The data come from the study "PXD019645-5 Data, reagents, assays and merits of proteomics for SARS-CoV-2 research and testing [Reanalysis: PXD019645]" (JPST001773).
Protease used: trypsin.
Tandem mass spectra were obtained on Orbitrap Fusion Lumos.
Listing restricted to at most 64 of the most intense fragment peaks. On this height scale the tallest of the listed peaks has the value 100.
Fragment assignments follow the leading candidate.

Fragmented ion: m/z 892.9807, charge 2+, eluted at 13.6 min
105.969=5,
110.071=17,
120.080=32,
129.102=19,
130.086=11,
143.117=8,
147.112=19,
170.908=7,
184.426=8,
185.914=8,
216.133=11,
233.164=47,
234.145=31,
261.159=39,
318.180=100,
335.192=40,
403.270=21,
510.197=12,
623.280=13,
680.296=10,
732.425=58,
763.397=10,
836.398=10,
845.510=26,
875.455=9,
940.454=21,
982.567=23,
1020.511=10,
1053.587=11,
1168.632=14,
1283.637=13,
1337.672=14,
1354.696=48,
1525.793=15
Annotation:
- 147.112: y1 +K
- 234.145: y2 +S
- 335.192: y3 +T
- 732.425: y7
- 845.510: y8 +I
- 982.567: y9 +H
- 1168.632: y11 +DA
- 1354.696: y13 +AD
- 261.159: b2 +IF
- 318.180: b3 +G
- 940.454: b9
- 1337.672: b13
- 129.102: y1-H2O
- 130.086: y1-NH3
- 216.133: y2-H2O
- 233.164: a2
- 110.071: immonium H
- 120.080: immonium F
Ranking:
- IFGIADDAHIGNLLTSK (confident, 99%)
Calculated monoisotopic mass: 1783.9468 Da
Precursor error: -0.0 ppm
Order taken from the database: I1-F2, A5-D6, D7-A8, G11-L13